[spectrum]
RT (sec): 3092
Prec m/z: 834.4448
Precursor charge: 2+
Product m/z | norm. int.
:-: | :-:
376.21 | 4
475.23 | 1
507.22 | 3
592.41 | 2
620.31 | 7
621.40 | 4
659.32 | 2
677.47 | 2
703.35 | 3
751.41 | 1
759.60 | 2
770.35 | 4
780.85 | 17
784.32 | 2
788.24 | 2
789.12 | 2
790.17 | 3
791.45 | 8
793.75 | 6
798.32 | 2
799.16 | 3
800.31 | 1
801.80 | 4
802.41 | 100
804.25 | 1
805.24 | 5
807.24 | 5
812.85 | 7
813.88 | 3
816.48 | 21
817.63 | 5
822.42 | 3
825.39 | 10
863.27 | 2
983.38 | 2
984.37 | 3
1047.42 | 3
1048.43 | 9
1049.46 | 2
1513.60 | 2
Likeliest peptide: [+229.1629]-ASVNM[+15.9949]DQAMVK[+229.1629] (probable)
PTMs: a TMT 6/10/11-plex tag on the N-terminus, oxidation on M5 and a TMT 6/10/11-plex tag on K11
Theoretical neutral mass: 1666.8788 Da
Precursor mass error: -2.3 ppm
Explained intensity: 8%
Protein's organism: Mus musculus
Peak annotations: 825.39 = precursor-H2O++, 805.24 = y(5), 376.21 = y(1), 863.27 = b(6), 475.23 = y(2)

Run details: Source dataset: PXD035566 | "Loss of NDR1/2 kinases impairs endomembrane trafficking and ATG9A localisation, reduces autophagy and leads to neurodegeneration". Material from Mus musculus was analysed. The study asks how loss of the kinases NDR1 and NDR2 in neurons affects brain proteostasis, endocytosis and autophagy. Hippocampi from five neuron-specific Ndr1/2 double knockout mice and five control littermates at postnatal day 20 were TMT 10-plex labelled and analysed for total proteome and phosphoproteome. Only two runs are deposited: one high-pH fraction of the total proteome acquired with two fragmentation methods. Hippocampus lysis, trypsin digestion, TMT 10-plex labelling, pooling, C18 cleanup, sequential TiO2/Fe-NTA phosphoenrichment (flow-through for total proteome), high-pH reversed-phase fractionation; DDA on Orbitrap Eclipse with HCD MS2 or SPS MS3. The sample: strain: C57BL/6J background; material: hippocampus; time: postnatal day 20; extract: total proteome (phospho-enrichment flow-through), high-pH reversed-phase fraction; tmt mix: 5 control and 5 Ndr1/2 double knockout hippocampi; fraction: high-pH fraction 4. Proteins were subjected to digestion with trypsin. The mass spectrometer used was Orbitrap Eclipse, with CID as the fragmentation method. Fragments were measured at unit resolution, so match them within 0.5 m/z.